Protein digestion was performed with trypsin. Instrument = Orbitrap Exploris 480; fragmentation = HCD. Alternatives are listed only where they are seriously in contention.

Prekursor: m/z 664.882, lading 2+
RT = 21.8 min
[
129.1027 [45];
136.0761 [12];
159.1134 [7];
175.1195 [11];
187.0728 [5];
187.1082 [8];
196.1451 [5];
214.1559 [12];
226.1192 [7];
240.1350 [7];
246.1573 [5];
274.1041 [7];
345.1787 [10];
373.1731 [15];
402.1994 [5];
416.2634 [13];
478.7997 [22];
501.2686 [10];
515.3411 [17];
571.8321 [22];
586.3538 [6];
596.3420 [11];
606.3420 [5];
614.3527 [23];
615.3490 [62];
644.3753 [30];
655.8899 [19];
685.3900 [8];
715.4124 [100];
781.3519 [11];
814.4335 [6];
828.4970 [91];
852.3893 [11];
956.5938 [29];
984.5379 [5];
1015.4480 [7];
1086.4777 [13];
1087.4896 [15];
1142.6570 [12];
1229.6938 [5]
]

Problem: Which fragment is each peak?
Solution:
ion	m/z
y1 +R	175.1195
y2 +A	246.1573
y4 +AV	416.2634
y6 +EV	644.3753
y7 +A	715.4124
y8 +L	828.4970
y9 +K	956.5938
y9(2+)	478.7997
y11 +GE	1142.6570
y11(2+)	571.8321
y12 +S	1229.6938
y12(2+)	615.3490
b2 +VS	187.1082
b4 +GE	373.1731
b5 +K	501.2686
b6 +L	614.3527
b7 +A	685.3900
b8 +E	814.4335
b10 +VA	984.5379
y12-H2O(2+)	606.3420
b3-H2O	226.1192
b6-H2O	596.3420
a2	159.1134
a4	345.1787
a6	586.3538
internal GE	187.0728
internal SGE	274.1041
internal SGEK	402.1994

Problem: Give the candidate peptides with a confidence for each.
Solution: VSGEKLAEVAVAR
ID confidence: secure, 99%

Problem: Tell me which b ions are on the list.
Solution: b2, b4, b5, b6, b7, b8 and b10.